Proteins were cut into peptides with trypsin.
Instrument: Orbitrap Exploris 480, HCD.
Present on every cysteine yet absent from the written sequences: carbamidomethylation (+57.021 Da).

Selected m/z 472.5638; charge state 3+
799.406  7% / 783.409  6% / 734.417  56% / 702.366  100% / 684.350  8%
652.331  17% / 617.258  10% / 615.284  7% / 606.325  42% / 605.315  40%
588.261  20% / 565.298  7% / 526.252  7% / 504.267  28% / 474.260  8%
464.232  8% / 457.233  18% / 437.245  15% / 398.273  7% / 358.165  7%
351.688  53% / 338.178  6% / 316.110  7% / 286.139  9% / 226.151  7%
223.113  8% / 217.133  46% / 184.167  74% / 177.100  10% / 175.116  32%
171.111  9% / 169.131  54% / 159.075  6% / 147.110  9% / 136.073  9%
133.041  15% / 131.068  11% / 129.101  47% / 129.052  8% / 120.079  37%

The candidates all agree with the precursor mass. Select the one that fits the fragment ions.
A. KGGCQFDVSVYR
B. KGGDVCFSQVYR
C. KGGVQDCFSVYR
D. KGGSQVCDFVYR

Choice B, KGGDVCFSQVYR. The number of matched b and y ions is 3 for A, 6 for B, 3 for C and 3 for D.

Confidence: 99%
Peak labels:
y1 175.116
y2 338.178
y3 437.245
y4 565.298
y5 652.331
y6 799.406
b4 358.165
b5 457.233
b6 617.258
imm. F 120.079
imm. C(cam) 133.041
imm. Y 136.073